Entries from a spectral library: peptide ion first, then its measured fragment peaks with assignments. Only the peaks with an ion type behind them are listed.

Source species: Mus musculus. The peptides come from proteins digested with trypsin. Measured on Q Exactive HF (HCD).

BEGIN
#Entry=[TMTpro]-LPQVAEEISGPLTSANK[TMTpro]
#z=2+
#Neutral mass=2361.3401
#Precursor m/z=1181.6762
peak_mz, I(rel), Ion
226.119, 218, int. PQ
305.214, 549, tag ion
325.187, 107, int. PQV
390.304, 555, a1
396.224, 52, int. PQVA
418.298, 1000, b1
451.320, 485, y1
565.364, 163, y2
636.400, 125, y3
643.411, 153, b3
654.310, 70, int. PQVAEE
723.433, 146, y4
742.479, 85, b4
813.517, 57, b5
824.481, 98, y5
942.559, 47, b6
1034.618, 78, y7
1071.601, 80, b7
1091.638, 104, y8
1178.669, 123, y9
END
Posterior probability: 99%

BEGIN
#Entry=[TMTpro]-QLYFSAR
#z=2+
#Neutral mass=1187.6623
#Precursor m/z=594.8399
peak_mz, I(rel), Ion
120.081, 397, imm(F)
136.076, 351, imm(Y)
158.093, 398, y1-NH3
175.119, 1000, y1
229.130, 102, y2-NH3
246.156, 136, y2
277.155, 88, int. LY
305.214, 258, tag ion
316.162, 131, y3-NH3
405.278, 89, a1
433.273, 522, b1
463.230, 95, y4-NH3
480.257, 117, y4
518.362, 103, a2
546.357, 586, b2
643.320, 93, y5
709.421, 355, b3
756.403, 143, y6
END
Posterior probability: 95%

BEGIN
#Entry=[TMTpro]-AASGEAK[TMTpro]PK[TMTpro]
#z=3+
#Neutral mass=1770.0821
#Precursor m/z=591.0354
peak_mz, I(rel), Ion
305.214, 394, tag ion
348.257, 149, a1
376.252, 365, b1
447.289, 174, b2
451.320, 185, y1
530.362, 76, y2-H2O
534.321, 91, b3
548.373, 1000, y2
612.366, 97, b7^2
690.409, 48, int. GEAK[TMTpro]
698.424, 54, y8^2
720.385, 234, b5
791.422, 163, b6
END
Posterior probability: 99%